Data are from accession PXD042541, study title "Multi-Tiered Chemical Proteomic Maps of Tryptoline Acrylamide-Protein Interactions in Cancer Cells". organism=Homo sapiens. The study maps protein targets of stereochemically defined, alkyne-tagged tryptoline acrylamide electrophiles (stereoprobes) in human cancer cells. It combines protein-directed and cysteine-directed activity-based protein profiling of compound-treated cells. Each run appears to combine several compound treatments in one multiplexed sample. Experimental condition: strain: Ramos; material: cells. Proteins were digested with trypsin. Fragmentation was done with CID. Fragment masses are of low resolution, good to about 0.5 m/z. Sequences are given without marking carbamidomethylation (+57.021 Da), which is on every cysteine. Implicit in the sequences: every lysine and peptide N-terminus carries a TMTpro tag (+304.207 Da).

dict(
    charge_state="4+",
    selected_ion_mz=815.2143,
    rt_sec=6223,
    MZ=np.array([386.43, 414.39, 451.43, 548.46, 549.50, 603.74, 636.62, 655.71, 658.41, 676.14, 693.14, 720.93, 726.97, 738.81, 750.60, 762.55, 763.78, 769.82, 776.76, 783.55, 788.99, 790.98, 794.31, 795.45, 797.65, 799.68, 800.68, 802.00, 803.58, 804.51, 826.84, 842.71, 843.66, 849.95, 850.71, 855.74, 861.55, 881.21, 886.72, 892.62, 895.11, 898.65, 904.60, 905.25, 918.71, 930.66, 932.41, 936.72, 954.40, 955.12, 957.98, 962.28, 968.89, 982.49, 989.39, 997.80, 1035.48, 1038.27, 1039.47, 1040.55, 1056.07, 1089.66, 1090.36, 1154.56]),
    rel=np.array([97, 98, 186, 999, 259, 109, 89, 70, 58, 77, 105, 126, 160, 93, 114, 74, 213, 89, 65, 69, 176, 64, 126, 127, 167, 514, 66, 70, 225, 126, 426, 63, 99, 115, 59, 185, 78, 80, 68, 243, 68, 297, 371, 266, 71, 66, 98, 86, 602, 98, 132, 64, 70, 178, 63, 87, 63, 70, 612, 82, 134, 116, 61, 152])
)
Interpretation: EQTIEIKEEVVGLTETSSQPK - confident, 98%
Elemental formula: C124[13C]21H244N28[15N]6O48 | Intensity explained: 35% | Bonds covered: 7 of 20 | From protein: B-lymphocyte antigen CD20 (MS4A1, P11836) | Location: 237-257 | Neutral mass: 3256.828 Da | Residues whose order the peaks leave open: E1-V11, G12-L13, T16-S17, S18-Q19
Annotated peaks: y1 at 451.43 | y2 at 548.46 | y2 M+1 at 549.50 | y3-H2O at 658.41 | y4 at 763.78 | y14^2+ or b10^2+ at 904.60 | b11^2+ at 954.40 | b13^2+ at 1039.47 | b14^2+ at 1089.66 | b15^2+ at 1154.56